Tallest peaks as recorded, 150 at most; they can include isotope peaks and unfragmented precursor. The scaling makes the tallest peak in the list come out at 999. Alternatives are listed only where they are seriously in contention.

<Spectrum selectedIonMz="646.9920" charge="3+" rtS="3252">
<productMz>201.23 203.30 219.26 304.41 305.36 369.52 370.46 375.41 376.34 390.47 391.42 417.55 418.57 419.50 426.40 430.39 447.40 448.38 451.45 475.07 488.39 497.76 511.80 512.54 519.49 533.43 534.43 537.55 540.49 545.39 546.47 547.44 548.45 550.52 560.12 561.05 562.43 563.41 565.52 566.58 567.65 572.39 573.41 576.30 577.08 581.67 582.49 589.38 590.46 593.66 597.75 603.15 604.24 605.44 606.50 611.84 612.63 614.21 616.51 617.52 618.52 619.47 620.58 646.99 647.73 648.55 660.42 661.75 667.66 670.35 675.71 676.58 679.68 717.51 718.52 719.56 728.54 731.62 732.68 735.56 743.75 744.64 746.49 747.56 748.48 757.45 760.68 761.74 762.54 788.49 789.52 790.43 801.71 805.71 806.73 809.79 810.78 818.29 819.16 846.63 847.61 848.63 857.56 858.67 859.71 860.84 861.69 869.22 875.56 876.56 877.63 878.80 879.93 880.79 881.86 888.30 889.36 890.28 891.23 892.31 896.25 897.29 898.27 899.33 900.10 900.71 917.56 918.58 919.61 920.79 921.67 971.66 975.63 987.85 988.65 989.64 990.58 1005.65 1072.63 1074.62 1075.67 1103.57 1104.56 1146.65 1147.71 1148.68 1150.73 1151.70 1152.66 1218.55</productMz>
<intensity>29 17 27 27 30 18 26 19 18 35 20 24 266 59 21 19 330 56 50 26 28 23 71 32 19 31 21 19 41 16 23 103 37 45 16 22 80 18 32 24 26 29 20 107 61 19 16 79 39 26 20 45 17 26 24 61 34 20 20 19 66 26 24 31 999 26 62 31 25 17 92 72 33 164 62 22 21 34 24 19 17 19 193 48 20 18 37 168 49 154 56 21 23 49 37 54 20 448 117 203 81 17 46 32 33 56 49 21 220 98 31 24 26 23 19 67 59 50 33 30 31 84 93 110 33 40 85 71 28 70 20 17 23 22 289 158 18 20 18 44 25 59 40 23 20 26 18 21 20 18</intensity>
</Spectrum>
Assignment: [iTRAQ8plex]-IFRDGEEAGAYD[Dehydrated]GPR (prob. 0.85)
Modifications: an iTRAQ 8-plex tag on the N-terminus and dehydration on D12
Calculated mass: 1937.9538 Da
Share of listed intensity explained: 24%
Backbone bonds with an ion: 11 of 14
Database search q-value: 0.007
Source protein: Protein disulfide-isomerase A3 (Pdia3, P11598)
Order taken from the database: D12-R15
Explained peaks:
426.40 y4
589.38 y5
660.42 y6
717.51 y7
788.49 y8
917.56 y9
1103.57 y11
1218.55 y12
761.74 y14²⁺
565.52 b2
447.40 b5²⁺
511.80 b6²⁺
1151.70 b7
576.30 b7²⁺
611.84 b8²⁺
547.44 b2-H2O
875.56 b5-H2O
1005.65 b6-NH3
603.15 b8-H2O²⁺
390.47 a1
548.45 b2-H2O M+1
590.46 y5 M+1
718.52 y7 M+1
789.52 y8 M+1
1104.56 y11 M+1

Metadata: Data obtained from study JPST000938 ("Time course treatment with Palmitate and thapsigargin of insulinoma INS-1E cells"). The sample derives from Rattus rattus. Experimental condition: material: INS-1E insulinoma cells; strain: INS-1E. Digestion was done with trypsin. The instrument in this experiment was LTQ Orbitrap Velos; ions were fragmented by CID. Low-resolution MS/MS; allow 0.5 m/z on fragment masses.